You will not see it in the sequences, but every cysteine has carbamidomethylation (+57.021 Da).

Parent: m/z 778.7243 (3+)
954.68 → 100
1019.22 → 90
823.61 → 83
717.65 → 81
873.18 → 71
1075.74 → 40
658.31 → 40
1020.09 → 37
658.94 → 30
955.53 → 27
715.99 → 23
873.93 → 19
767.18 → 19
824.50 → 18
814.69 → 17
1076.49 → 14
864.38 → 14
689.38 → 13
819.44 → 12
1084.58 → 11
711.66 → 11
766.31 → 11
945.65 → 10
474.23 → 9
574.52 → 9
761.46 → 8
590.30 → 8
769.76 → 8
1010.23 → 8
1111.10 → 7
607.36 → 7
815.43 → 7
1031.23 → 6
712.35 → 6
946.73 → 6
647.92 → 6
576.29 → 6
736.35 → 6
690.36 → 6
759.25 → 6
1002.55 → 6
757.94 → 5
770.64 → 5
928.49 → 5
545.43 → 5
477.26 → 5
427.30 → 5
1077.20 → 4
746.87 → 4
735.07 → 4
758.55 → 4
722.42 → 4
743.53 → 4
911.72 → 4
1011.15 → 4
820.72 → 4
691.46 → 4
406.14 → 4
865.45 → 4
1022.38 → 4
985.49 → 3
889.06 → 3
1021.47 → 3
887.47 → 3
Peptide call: LAIEYVNTDPAGRDPDTPVYK
Confidence: 99%
Theoretical neutral mass: 2333.1539 Da
Mass error: -1.2 ppm
Bonds covered: 13 of 20
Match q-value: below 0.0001
Identified fragments: 427.30 -> b4; 574.52 -> y10++; 590.30 -> b5; 607.36 -> y5; 658.31 -> y12++; 689.38 -> b6; 690.36 -> b6 iso1; 715.99 -> y13++; 717.65 -> y19+++; 722.42 -> y6; 766.31 -> y14++; 819.44 -> y7; 823.61 -> y15++; 873.18 -> y16++; 887.47 -> b8-NH3; 945.65 -> y17-H2O++; 954.68 -> y17++; 1002.55 -> b9-NH3; 1019.22 -> y18++; 1075.74 -> y19++; 1111.10 -> y20++

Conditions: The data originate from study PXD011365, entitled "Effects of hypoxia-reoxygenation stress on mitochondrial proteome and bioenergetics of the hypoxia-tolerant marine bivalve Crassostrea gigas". Taxon: Magallana gigas. The peptides result from digestion with trypsin. Fragments were measured at unit resolution, so match them within 0.5 m/z.